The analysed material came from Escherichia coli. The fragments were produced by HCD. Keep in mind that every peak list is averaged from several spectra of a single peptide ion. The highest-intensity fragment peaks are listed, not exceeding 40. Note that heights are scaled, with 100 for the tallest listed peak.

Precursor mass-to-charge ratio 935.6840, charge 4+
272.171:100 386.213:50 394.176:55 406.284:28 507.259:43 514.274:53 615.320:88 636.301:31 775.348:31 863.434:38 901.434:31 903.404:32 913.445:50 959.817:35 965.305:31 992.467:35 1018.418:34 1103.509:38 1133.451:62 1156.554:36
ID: SIREAGVQEADFLAN(+0.98)VDKLSEDAFDDQC(+57.02)TGANPR
Posterior probability: 90%
Not ruled out: none found
Formula: C156H243N45O60S
Protein match: Bifunctional aldehyde-alcohol dehydrogenase AdhE (adhE, P0A9Q7)
Residues: 814-847
Order taken from the database: S1-D11, F12-F24, G30-A31, P33-R34
Annotation: 272.17 [y2] | 386.21 [y3] | 514.27 [y5] | 615.32 [y6] | 775.35 [y7] | 903.40 [y8] | 1018.42 [y9] | 1133.45 [y10] | 1156.55 [b11]